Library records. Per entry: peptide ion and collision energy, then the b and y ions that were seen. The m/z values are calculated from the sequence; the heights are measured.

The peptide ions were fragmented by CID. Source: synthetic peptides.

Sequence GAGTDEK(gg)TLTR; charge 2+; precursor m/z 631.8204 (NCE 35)
- m=276.167 i=28 y2
- m=287.135 i=7 b4
- m=366.722 i=3 y5^2
- m=389.251 i=29 y3
- m=402.162 i=10 b5
- m=431.243 i=5 y6^2
- m=488.757 i=11 y7^2
- m=490.298 i=67 y4
- m=531.205 i=4 b6
- m=539.280 i=26 y8^2
- m=544.765 i=1 b10^2
- m=567.791 i=100 y9^2
- m=603.310 i=29 y10^2
- m=732.436 i=45 y5
- m=773.342 i=29 b7
- m=861.479 i=45 y6
- m=874.390 i=13 b8
- m=976.506 i=45 y7
- m=987.474 i=21 b9
- m=1077.553 i=3 y8
- m=1088.522 i=14 b10
- m=1134.575 i=4 y9

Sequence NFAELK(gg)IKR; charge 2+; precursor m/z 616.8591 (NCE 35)
- m=175.119 i=5 y1
- m=262.119 i=32 b2
- m=303.214 i=17 y2
- m=329.722 i=2 y4^2
- m=333.156 i=31 b3
- m=386.264 i=13 y5^2
- m=416.298 i=30 y3
- m=450.785 i=9 y6^2
- m=462.198 i=20 b4
- m=486.303 i=100 y7^2
- m=529.803 i=5 b8^2
- m=559.838 i=82 y8^2
- m=575.282 i=12 b5
- m=658.436 i=55 y4
- m=771.520 i=68 y5
- m=817.420 i=14 b6
- m=900.562 i=62 y6
- m=930.504 i=24 b7
- m=971.600 i=80 y7
- m=1058.599 i=16 b8

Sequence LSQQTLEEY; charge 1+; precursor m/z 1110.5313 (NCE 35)
- m=440.166 i=2 y3
- m=457.241 i=9 b4
- m=553.250 i=1 y4
- m=558.288 i=13 b5
- m=654.298 i=19 y5
- m=671.372 i=36 b6
- m=782.357 i=59 y6
- m=800.415 i=56 b7
- m=910.415 i=14 y7
- m=929.457 i=100 b8

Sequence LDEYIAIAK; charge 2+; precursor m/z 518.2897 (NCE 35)
- m=218.150 i=17 y2
- m=229.118 i=46 b2
- m=331.234 i=17 y3
- m=339.713 i=2 y6^2
- m=358.161 i=17 b3
- m=402.271 i=32 y4
- m=404.234 i=2 y7^2
- m=461.748 i=3 y8^2
- m=634.308 i=11 b5
- m=678.419 i=42 y6
- m=705.345 i=8 b6
- m=807.461 i=100 y7
- m=818.429 i=10 b7
- m=889.467 i=6 b8
- m=922.488 i=20 y8

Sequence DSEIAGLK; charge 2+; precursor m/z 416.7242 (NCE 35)
- m=147.113 i=10 y1
- m=203.066 i=34 b2
- m=260.197 i=4 y2
- m=315.695 i=8 y6^2
- m=317.218 i=40 y3
- m=332.109 i=19 b3
- m=359.211 i=9 y7^2
- m=388.255 i=69 y4
- m=445.193 i=14 b4
- m=501.340 i=97 y5
- m=516.230 i=12 b5
- m=573.251 i=2 b6
- m=630.382 i=100 y6
- m=686.336 i=10 b7
- m=717.414 i=1 y7

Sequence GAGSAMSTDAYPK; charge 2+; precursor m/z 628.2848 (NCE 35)
- m=244.166 i=38 y2
- m=273.119 i=6 b4
- m=344.156 i=15 b5
- m=407.229 i=32 y3
- m=456.710 i=1 y8^2
- m=475.197 i=20 b6
- m=478.266 i=14 y4
- m=492.229 i=1 y9^2
- m=535.745 i=7 y10^2
- m=562.229 i=12 b7
- m=564.255 i=21 y11^2
- m=593.293 i=19 y5
- m=599.774 i=4 y12^2
- m=663.277 i=4 b8
- m=694.341 i=35 y6
- m=778.304 i=11 b9
- m=781.373 i=100 y7
- m=849.341 i=18 b10
- m=912.413 i=92 y8
- m=983.450 i=37 y9
- m=1012.404 i=68 b11
- m=1070.482 i=5 y10
- m=1109.457 i=4 b12
- m=1127.504 i=6 y11

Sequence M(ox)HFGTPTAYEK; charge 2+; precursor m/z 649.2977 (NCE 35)
- m=276.155 i=4 y2
- m=285.102 i=31 b2
- m=295.623 i=1 b5^2
- m=432.170 i=34 b3
- m=433.716 i=4 y8^2
- m=439.219 i=7 y3
- m=489.191 i=4 b4
- m=510.256 i=4 y4
- m=511.724 i=2 b9^2
- m=575.780 i=11 y10^2
- m=576.245 i=5 b10^2
- m=590.239 i=14 b5
- m=611.304 i=2 y5
- m=708.356 i=36 y6
- m=788.340 i=2 b7
- m=809.404 i=11 y7
- m=859.377 i=8 b8
- m=866.425 i=86 y8
- m=1013.494 i=100 y9
- m=1022.440 i=12 b9
- m=1150.553 i=4 y10
- m=1151.483 i=11 b10

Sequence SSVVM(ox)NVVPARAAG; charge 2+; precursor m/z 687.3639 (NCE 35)
- m=373.208 i=1 b4
- m=374.215 i=4 y4
- m=445.252 i=1 y5
- m=520.244 i=1 b5
- m=542.305 i=100 y6
- m=550.798 i=3 y11^2
- m=578.811 i=3 b11^2
- m=600.332 i=11 y12^2
- m=614.329 i=14 b12^2
- m=634.286 i=2 b6
- m=641.373 i=40 y7
- m=649.848 i=39 b13^2
- m=733.355 i=14 b7
- m=740.441 i=3 y8
- m=832.423 i=38 b8
- m=854.484 i=5 y9
- m=1000.513 i=3 b10
- m=1001.520 i=7 y10
- m=1100.588 i=2 y11
- m=1156.614 i=2 b11

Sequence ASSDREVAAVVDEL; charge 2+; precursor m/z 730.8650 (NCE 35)
- m=261.145 i=4 y2
- m=376.171 i=11 y3
- m=444.215 i=2 b9^2
- m=475.240 i=32 y4
- m=493.749 i=11 b10^2
- m=543.283 i=10 b11^2
- m=550.801 i=1 y10^2
- m=574.308 i=24 y5
- m=600.796 i=11 b12^2
- m=608.314 i=2 y11^2
- m=645.345 i=12 y6
- m=646.279 i=5 b6
- m=651.830 i=12 y12^2
- m=665.318 i=80 b13^2
- m=695.346 i=1 y13^2
- m=716.383 i=13 y7
- m=745.348 i=17 b7
- m=815.451 i=2 y8
- m=816.385 i=19 b8
- m=887.422 i=40 b9
- m=986.490 i=100 b10
- m=1085.559 i=45 b11
- m=1200.585 i=11 b12

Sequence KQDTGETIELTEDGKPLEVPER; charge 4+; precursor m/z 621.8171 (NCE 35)
- m=201.111 i=5 y3^2
- m=250.645 i=3 y4^2
- m=257.161 i=2 b2
- m=304.162 i=2 y2
- m=315.166 i=2 y5^2
- m=323.191 i=2 y8^3
- m=330.153 i=1 b6^2
- m=342.198 i=1 y9^3
- m=372.188 i=4 b3
- m=380.540 i=2 y10^3
- m=380.677 i=6 b7^2
- m=401.214 i=35 y3
- m=420.235 i=37 y7^2
- m=423.554 i=9 y11^3
- m=437.219 i=12 b8^2
- m=457.237 i=16 y12^3
- m=473.235 i=5 b4
- m=484.282 i=9 y8^2
- m=494.931 i=13 y13^3
- m=500.283 i=19 y4
- m=501.741 i=23 b9^2
- m=512.793 i=18 y9^2
- m=530.257 i=6 b5
- m=537.946 i=13 y14^3
- m=549.269 i=22 b15^3
- m=558.283 i=45 b10^2
- m=570.306 i=56 y10^2
- m=575.640 i=12 y15^3
- m=581.620 i=13 b16^3
- m=608.806 i=37 b11^2
- m=609.323 i=28 y16^3
- m=629.325 i=12 y5
- m=634.828 i=42 y11^2
- m=652.337 i=2 y17^3
- m=659.299 i=9 b6
- m=662.328 i=28 b18^3
- m=671.344 i=11 y18^3
- m=673.328 i=19 b12^2
- m=685.352 i=100 y12^2
- m=695.351 i=28 b19^3
- m=705.027 i=5 y19^3
- m=727.702 i=5 b20^3
- m=730.841 i=31 b13^2
- m=741.894 i=62 y13^2
- m=742.409 i=14 y6
- m=743.369 i=8 y20^3
- m=759.352 i=4 b14^2
- m=760.347 i=21 b7
- m=770.716 i=5 b21^3
- m=786.055 i=11 y21^3
- m=806.415 i=32 y14^2
- m=823.399 i=60 b15^2
- m=839.462 i=17 y7
- m=862.957 i=5 y15^2
- m=871.926 i=3 b16^2
- m=873.431 i=15 b8
- m=913.481 i=2 y16^2
- m=928.468 i=6 b17^2
- m=967.557 i=1 y8
- m=992.989 i=36 b18^2
- m=1002.474 i=10 b9
- m=1024.579 i=1 y9
- m=1042.523 i=6 b19^2
- m=1114.550 i=2 y20^2
- m=1115.558 i=5 b10

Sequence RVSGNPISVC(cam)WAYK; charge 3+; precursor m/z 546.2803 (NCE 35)
- m=306.167 i=43 b6^2
- m=310.176 i=21 y2
- m=362.709 i=81 b7^2
- m=364.165 i=8 y5^2
- m=381.213 i=3 y3
- m=400.230 i=1 b4
- m=406.225 i=18 b8^2
- m=413.699 i=3 y6^2
- m=455.759 i=2 b9^2
- m=457.215 i=21 y7^2
- m=513.758 i=2 y8^2
- m=514.273 i=63 b5
- m=535.774 i=7 b10^2
- m=562.284 i=6 y9^2
- m=567.293 i=5 y4
- m=611.326 i=2 b6
- m=628.814 i=3 b11^2
- m=664.332 i=40 b12^2
- m=724.410 i=10 b7
- m=727.323 i=14 y5
- m=745.864 i=29 b13^2
- m=811.442 i=2 b8
- m=826.392 i=10 y6
- m=910.510 i=1 b9
- m=913.424 i=100 y7

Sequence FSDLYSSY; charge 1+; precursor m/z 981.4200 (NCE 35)
- m=350.135 i=19 b3
- m=356.145 i=3 y3
- m=463.219 i=18 b4
- m=519.209 i=25 y4
- m=626.282 i=100 b5
- m=632.293 i=12 y5
- m=713.314 i=58 b6
- m=747.320 i=17 y6
- m=800.346 i=93 b7

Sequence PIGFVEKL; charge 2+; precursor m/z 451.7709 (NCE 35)
- m=132.102 i=1 y1
- m=211.144 i=21 b2
- m=260.197 i=7 y2
- m=268.166 i=4 b3
- m=386.224 i=2 b7^2
- m=389.239 i=5 y3
- m=403.245 i=1 y7^2
- m=415.234 i=7 b4
- m=488.308 i=9 y4
- m=514.302 i=8 b5
- m=635.376 i=5 y5
- m=643.345 i=19 b6
- m=692.398 i=100 y6
- m=771.440 i=9 b7
- m=805.482 i=10 y7

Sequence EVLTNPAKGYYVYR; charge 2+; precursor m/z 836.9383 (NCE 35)
- m=338.182 i=8 y2
- m=342.202 i=5 b3
- m=427.243 i=1 b8^2
- m=437.251 i=7 y3
- m=455.753 i=4 b9^2
- m=510.269 i=3 y8^2
- m=537.285 i=3 b10^2
- m=557.293 i=28 b5
- m=558.795 i=18 y9^2
- m=600.314 i=19 y4
- m=615.817 i=11 y10^2
- m=618.817 i=4 b11^2
- m=654.346 i=3 b6
- m=666.341 i=26 y11^2
- m=668.351 i=1 b12^2
- m=722.883 i=49 y12^2
- m=725.383 i=7 b7
- m=749.882 i=11 b13^2
- m=763.377 i=11 y5
- m=772.417 i=50 y13^2
- m=820.399 i=84 y6
- m=853.478 i=1 b8
- m=910.499 i=3 b9
- m=948.494 i=15 y7
- m=1019.531 i=11 y8
- m=1073.563 i=3 b10
- m=1116.584 i=100 y9
- m=1230.627 i=22 y10
- m=1331.674 i=4 y11
- m=1335.694 i=3 b12
- m=1444.758 i=3 y12
- m=1498.758 i=11 b13